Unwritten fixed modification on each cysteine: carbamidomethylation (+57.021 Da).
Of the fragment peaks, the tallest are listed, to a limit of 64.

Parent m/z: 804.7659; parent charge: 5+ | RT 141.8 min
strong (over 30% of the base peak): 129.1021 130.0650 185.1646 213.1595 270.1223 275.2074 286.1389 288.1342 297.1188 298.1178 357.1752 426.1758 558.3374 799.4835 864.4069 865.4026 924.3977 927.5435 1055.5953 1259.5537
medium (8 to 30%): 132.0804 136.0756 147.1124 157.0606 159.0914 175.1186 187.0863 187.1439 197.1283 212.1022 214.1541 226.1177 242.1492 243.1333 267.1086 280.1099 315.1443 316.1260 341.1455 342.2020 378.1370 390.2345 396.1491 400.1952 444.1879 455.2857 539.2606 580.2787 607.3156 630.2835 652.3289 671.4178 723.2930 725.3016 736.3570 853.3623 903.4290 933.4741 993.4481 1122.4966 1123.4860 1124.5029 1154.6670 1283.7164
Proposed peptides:
* EWQLSDNAAYVHYCPNETIDGIAIHEEPDFDDKK | 0.90
PTMs: only the fixed ones; Elemental formula: C177H255N45O61S; Explained intensity: 46%; Backbone bonds with an ion: 10 of 33; Protein match: Phosphoserine aminotransferase (serC, B4ET24); Organism: Proteus mirabilis; Precursor neutral mass: 4018.793 Da
Marked peaks: y1-H2O = 129.1021, imm(Y) = 136.0756, y1 = 147.1124, imm(W) = 159.0914, internal GIA = 242.1492, y2 = 275.2074, internal IDG = 286.1389, a2 = 288.1342, b2-H2O = 298.1178, b2 = 316.1260, internal PNE = 341.1455, internal DGIA = 357.1752, internal HEE-H2O = 378.1370, y3 = 390.2345, internal HEE = 396.1491, internal YVH = 400.1952, b3-H2O = 426.1758, b3 = 444.1879, b4-H2O = 539.2606, y10^2 = 630.2835, y5 = 652.3289, y7 = 864.4069, y8 = 993.4481, y9 = 1122.4966, b29^3 = 1123.4860, y10 = 1259.5537
Looks chimeric with: LVLEVQQQLGGGIVR, charge 2, m/z 804.97; its peaks: y1 = 175.1186, b2 = 213.1595, b4 = 455.2857, y6 = 558.3374, y7 = 671.4178, y10 = 1055.5953, y11 = 1154.6670

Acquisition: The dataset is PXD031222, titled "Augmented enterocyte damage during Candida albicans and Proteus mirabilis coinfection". The study's record names Candida albicans and Proteus mirabilis HI4320. Proteolysis: trypsin. Instrument | Q Exactive HF.